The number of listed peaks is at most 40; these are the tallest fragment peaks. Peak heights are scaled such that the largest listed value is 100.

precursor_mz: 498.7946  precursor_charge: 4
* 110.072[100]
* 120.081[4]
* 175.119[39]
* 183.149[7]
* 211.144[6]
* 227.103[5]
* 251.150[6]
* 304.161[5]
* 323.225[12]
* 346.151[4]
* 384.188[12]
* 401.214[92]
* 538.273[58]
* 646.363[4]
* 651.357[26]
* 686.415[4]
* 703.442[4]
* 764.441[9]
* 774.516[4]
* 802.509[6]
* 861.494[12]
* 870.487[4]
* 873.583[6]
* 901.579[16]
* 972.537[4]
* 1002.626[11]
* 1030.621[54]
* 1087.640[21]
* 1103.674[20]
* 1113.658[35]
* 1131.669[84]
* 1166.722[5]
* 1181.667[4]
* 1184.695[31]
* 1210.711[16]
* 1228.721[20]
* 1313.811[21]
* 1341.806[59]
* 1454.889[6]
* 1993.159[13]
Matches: {"[TMTpro]-LREVVETPLLHPER": 0.99}
Formula: C83[13C]7H151N23[15N]2O25; Monoisotopic mass: 1991.1488 Da; Precursor mass error: +0.2 ppm; Cleavages seen: 11 of 13; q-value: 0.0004; From protein: 26S proteasome regulatory subunit 7 (PSMC2, A0A9F5IZ34); Protein's organism: Python bivittatus; Order not fixed by the main ion series: L1-E3
Peak annotations: 110.072 [imm. H], 401.214 [y3], 1131.669 [b7], 1341.806 [b9], 538.273 [y4], 1030.621 [b6], 175.119 [y1], 1113.658 [b7-18], 651.357 [y5], 1313.811 [a9], 1228.721 [b8], 1103.674 [a7], 1210.711 [b8-18], 901.579 [b5], 384.188 [y3-17], 861.494 [y7], 1002.626 [a6], 764.441 [y6], 183.149 [int(PL-28)], 1454.889 [b10], 802.509 [b4], 211.144 [int(PL)], 251.150 [int(LH)], 873.583 [a5], 304.161 [y2], 227.103 [int(PE)], 703.442 [b3], 686.415 [b3-17], 774.516 [a4]

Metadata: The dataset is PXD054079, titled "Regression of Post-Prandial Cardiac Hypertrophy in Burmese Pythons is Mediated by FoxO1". The sample was obtained from Python bivittatus. Sample conditions: material: heart ventricle tissue; mixed: pooled feeding timepoints (TMT multiplex). Proteins were subjected to digestion with trypsin. The measurements were made on Q Exactive HF-X. Processing: isotope clusters collapsed and converted to charge 1; other peaks left as measured.